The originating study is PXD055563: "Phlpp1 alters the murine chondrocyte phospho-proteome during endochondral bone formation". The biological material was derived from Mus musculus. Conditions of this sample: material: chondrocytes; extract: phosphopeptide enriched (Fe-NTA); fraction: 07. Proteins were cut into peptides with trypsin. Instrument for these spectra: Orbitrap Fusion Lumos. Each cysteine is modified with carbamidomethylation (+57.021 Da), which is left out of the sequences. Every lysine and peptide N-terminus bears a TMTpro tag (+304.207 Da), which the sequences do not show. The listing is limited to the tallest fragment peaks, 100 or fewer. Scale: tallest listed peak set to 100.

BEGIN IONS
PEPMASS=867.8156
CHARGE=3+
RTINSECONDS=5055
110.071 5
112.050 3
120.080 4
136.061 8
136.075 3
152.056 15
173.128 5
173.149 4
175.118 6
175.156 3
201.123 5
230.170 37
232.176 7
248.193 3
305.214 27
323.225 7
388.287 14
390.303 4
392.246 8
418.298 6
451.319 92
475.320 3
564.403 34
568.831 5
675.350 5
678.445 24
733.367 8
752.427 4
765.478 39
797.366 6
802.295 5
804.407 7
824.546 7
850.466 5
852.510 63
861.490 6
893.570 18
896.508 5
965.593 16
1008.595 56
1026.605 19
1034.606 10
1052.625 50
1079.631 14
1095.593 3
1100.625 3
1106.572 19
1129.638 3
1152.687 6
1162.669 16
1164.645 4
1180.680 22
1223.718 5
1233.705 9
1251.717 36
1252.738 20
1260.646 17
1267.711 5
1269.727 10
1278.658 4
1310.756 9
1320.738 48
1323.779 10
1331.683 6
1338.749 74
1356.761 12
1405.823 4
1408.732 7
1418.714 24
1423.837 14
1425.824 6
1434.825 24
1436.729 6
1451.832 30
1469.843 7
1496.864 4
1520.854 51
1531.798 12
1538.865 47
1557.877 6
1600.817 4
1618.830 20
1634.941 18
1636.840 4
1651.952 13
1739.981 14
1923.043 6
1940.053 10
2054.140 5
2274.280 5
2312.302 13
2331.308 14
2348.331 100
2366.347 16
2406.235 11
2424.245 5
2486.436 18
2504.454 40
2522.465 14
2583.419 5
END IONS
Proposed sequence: SKS(+79.97)DATASISLSSNLK
Assignment confidence: 98%
Next best: nothing close
Mods: phosphorylation on S3
Monoisotopic mass: 2600.4244 Da
Precursor mass error: +0.2 ppm
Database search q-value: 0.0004
From protein: Phosphatidylinositol 4-kinase beta (Pi4kb, Q8BKC8)
Precursor neutral mass: 2600.425 Da
Order not fixed by the main ion series: S3-D4, A5-T6
Fragment matches: y1 (451.319); b8-H3PO4 (1338.749); y5 (852.510); b4-H3PO4 (1008.595); y7 (1052.625); b10-H3PO4 (1538.865); y4 (765.478); b7-H3PO4 (1251.717); y2 (564.403); b9-H3PO4 (1451.832); whole tag (305.214); y3 (678.445); b8-H2O (1418.714); b6-H3PO4 (1180.680); y9 (1252.738); b10-H2O (1618.830); b4 (1106.572); b3-H3PO4 (893.570); b6-H2O (1260.646); y6 (965.593); b5-H3PO4 (1079.631); b11-H3PO4 (1651.952); b9-H2O (1531.798); b14-H3PO4 (1940.053); y10 (1323.779); y7-H2O (1034.606); b1 (392.246); a8 (1408.732); b2 (824.546); b8 (1436.729); b7-H2O (1331.683); int(SI-CO) (173.128); int(SI) (201.123); b7^2 (675.350); b6 (1278.658); b10 (1636.840)